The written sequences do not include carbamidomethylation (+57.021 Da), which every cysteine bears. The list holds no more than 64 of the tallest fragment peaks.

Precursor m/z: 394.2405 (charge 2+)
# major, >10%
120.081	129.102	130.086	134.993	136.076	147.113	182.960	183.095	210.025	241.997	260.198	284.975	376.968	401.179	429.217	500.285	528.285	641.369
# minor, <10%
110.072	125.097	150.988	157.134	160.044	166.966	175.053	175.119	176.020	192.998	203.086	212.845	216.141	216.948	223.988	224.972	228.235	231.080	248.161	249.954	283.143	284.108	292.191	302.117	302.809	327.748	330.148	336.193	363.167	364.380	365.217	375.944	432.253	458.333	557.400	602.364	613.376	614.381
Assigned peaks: y1 at 147.113 | y2 at 260.198 | y4 at 458.333 | y5 at 557.400 | b2 at 231.080 | b3 at 330.148 | b4 at 429.217 | b5 at 528.285 | b6 at 641.369 | y1-H2O at 129.102 | y1-NH3 at 130.086 | b4-CH4SO at 365.217 | a2 at 203.086 | a6 at 613.376
Candidate peptides:
#1 M[+15.9949]T[-18.0106]VVVLK, probable, 90%
Calculated mass: 786.4673 Da; Precursor error: -1.1 ppm; Bonds covered: 5 of 6; Neutral mass: 786.466 Da; Stretches of unproven order: M1-T2

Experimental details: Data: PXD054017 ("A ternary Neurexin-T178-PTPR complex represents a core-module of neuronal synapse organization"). Species in the dataset: Mus musculus and Rattus norvegicus. The sample: genotype: T178B knockdown (shRNA); treatment: affinity purification with anti-PTPRS; method: Q Exactive HF-X, HCD top25. Peptides were produced with trypsin as the protease.